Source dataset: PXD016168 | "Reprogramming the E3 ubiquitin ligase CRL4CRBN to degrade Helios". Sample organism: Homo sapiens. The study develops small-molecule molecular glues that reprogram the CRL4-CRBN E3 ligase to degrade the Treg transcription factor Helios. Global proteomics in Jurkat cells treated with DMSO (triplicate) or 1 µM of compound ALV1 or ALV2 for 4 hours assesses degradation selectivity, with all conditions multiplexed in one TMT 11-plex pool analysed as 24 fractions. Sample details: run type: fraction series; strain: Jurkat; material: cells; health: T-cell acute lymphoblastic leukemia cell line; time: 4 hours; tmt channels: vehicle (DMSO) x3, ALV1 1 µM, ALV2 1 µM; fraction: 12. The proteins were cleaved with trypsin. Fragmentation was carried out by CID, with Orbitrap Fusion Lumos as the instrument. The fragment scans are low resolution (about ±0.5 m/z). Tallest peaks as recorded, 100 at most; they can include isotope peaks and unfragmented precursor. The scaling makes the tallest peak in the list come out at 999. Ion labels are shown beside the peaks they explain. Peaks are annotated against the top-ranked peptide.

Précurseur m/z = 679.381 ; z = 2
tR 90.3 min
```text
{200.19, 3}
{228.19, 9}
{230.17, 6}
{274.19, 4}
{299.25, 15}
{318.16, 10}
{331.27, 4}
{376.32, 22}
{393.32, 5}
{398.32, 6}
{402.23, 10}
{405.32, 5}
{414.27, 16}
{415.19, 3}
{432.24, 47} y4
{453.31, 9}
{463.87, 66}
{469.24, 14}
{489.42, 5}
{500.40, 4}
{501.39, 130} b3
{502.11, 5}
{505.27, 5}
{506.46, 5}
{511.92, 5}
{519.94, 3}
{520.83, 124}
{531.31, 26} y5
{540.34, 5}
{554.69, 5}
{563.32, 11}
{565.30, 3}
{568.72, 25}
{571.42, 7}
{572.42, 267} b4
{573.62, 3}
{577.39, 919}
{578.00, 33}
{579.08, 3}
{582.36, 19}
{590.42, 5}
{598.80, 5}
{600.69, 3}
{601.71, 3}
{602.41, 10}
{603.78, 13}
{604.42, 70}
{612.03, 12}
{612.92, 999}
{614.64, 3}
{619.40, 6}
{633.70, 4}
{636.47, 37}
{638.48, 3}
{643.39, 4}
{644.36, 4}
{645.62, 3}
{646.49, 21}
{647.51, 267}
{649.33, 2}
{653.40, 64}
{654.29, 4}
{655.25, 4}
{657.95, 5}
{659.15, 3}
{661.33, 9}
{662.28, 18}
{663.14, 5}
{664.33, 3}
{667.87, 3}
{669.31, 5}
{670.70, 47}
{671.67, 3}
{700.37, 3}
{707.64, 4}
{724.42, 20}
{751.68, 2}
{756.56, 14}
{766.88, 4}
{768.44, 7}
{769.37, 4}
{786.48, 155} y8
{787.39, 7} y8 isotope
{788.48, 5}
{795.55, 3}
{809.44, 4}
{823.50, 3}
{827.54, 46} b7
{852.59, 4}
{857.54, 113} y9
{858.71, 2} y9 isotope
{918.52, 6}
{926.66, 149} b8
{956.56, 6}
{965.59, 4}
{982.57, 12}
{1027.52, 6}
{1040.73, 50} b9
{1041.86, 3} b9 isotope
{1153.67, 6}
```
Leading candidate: (+229.16)-TAVAPSAVNLAD (99%)
Explained intensity: 24% | Bonds covered: 5 of 11 | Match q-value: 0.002 | Precursor neutral mass: 1356.747 Da | Termini: one end was not made by the enzyme | Order not shown by the fragments: T1-V3, P5-A7, L10-D12